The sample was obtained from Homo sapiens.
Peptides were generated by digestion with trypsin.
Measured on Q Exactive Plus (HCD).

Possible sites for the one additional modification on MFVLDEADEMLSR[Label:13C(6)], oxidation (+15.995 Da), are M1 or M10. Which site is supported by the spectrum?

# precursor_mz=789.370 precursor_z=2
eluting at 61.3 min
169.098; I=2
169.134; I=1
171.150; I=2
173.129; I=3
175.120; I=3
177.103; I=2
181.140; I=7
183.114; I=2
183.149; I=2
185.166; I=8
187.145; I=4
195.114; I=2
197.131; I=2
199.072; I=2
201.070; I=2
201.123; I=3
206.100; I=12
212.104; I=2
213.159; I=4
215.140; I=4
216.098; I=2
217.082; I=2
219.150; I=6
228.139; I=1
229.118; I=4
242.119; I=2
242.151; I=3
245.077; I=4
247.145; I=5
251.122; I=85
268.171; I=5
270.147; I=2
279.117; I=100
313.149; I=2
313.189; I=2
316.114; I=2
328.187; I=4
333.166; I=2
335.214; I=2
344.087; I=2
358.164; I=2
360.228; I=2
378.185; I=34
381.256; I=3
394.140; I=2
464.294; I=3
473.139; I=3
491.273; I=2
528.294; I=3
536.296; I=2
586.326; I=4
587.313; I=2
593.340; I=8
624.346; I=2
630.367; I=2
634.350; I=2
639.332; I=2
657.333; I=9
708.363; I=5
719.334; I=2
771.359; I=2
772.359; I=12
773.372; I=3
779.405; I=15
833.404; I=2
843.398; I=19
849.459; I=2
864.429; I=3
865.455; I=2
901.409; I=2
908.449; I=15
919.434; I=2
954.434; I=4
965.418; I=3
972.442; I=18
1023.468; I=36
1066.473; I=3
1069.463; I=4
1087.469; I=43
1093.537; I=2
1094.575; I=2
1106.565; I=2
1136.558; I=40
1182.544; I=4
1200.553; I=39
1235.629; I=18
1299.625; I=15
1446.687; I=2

b2 at 279.117, y9 at 1087.469 and y10 at 1200.553: consistent with M10, not with M1. site: M10 | peptide: MFVLDEADEM[Oxidation]LSR[Label:13C(6)].

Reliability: 0.99
Marked peaks: 181.14 = y1 | 268.17 = y2 | 381.26 = y3 | 528.29 = y4 | 657.33 = y5 | 772.36 = y6 | 843.40 = y7 | 972.44 = y8 | 1087.47 = y9 | 1200.55 = y10 | 1299.63 = y11 | 1446.69 = y12 | 279.12 = b2 | 378.19 = b3 | 491.27 = b4 | 464.29 = y4-CH4SO | 593.34 = y5-CH4SO | 708.36 = y6-CH4SO | 779.41 = y7-CH4SO | 908.45 = y8-CH4SO | 954.43 = y8-H2O | 1023.47 = y9-CH4SO | 1069.46 = y9-H2O | 1136.56 = y10-CH4SO | 1182.54 = y10-H2O | 1235.63 = y11-CH4SO | 251.12 = a2 | 173.13 = int LS-CO | 183.11 = int LS-H2O | 185.17 = int VL-CO | 201.12 = int LS | 213.16 = int VL | 217.08 = int DE-CO | 219.15 = int FV-CO | 229.12 = int LD | 245.08 = int DE | 247.15 = int FV | 316.11 = int DEA | 328.19 = int VLD | 358.16 = int LDE | 360.23 = int FVL